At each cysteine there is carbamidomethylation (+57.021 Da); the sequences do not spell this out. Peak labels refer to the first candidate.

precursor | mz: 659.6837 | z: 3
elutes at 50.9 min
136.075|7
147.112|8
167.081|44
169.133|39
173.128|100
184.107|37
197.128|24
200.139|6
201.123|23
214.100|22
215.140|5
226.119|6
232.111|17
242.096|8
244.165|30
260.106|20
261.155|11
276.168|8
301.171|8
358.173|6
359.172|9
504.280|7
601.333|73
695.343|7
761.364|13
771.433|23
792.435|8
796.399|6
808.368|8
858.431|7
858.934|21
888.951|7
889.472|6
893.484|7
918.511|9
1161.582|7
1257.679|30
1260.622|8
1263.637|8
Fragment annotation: {"y1 +K": 147.112, "y2 +P": 244.165, "y4 +PY": 504.280, "y5 +P": 601.333, "y5++": 301.171, "y7 +GL": 771.433, "y8 +F": 918.511, "y11 +PEL": 1257.679, "b2 +SL": 201.123, "b15-H2O++": 858.431, "b15-NH3++": 858.934, "a2": 173.128, "internal FK": 276.168, "internal PPY": 358.173, "imm(Y)": 136.075}
Peptide call: SLEDFKPELFGLPPYPK
How sure: confident, 99%
Modifications: none
Error: -0.1 ppm
Intensity explained: 52%
Cleavages seen: 8 of 16
Source protein: Pseudouridine-5'-phosphatase (NEZAVI_LOCUS12553, A0A9P0HK33)
Residues: 233-249
Precursor neutral mass: 1976.029 Da
Order not fixed by the main ion series: S1-L2, E3-K6, P7-L9, G11-L12, P14-Y15

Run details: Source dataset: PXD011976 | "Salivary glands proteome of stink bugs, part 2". The origin of the sample is Nezara viridula. Experimental condition: material: salivary glands; sex and stage: mature female; extract: soluble protein extract, trypsin digest. Cleavage enzyme: trypsin. The instrument was Q Exactive Plus.